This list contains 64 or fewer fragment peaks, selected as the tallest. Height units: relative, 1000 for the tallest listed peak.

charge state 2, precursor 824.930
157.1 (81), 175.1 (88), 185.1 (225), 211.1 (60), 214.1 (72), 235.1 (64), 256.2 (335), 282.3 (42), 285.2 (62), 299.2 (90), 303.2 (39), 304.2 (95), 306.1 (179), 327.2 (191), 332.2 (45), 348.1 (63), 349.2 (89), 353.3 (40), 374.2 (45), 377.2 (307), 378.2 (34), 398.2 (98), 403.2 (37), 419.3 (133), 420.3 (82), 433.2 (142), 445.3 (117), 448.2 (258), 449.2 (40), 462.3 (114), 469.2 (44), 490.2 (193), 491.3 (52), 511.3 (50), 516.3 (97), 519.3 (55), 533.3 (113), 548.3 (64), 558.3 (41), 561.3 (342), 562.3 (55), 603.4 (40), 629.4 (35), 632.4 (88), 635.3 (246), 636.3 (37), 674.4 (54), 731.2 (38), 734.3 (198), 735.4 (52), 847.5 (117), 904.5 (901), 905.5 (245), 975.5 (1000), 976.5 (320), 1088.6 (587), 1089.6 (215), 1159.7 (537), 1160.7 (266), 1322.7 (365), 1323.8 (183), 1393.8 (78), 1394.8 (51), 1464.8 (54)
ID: IAAAYAIAGLVSDEER (prob. 0.99)
PTMs: none | Theoretical neutral mass: 1647.8468 Da | Explained intensity: 76% | Bonds covered: 14 of 15 | Protein: Malic protein NAD-binding (Ccel_0138, B8I4H2) | Location: 342-357 | Protein's organism: Ruminiclostridium cellulolyticum | Order taken from the database: I1-A2
Peak identities: 975.5 is y9 | 904.5 is y8 | 1088.6 is y10 | 1159.7 is y11 | 1322.7 is y12 | 561.3 is b6 | 256.2 is b3 | 976.5 is y9 13C | 1160.7 is y11 13C | 635.3 is y5 | 905.5 is y8 13C | 185.1 is b2 | 1089.6 is y10 13C | 734.3 is y6 | 490.2 is b5 | 327.2 is b4 | 1323.8 is y12 13C | 433.2 is y3 | 847.5 is y7 | 462.3 is a5 | 533.3 is a6 | 304.2 is y2 | 299.2 is a4 | 175.1 is y1 | 157.1 is y1-H2O or a2 | 1393.8 is y13 | 548.3 is y4 | 562.3 is b6 13C | 674.4 is b7 | 1464.8 is y14 | 735.4 is y6 13C | 491.3 is b5 13C | 1394.8 is y13 13C | 636.3 is y5 13C

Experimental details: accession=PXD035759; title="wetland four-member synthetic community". Sample details: organism: Ruminiclostridium cellulolyticum + Desulfovibrio vulgaris + Methanospirillum hungatei + Methanosaeta concilii; strain: H10 + Hildenborough + JF-1 + GP6; material: cells (quad-culture cell pellet); medium: modified VM medium with 10 g/L cellulose. Digestion enzyme: trypsin. MS2 spectra: HCD, acquired on LTQ Orbitrap Elite. Fragments were measured at unit resolution, so match them within 0.5 m/z.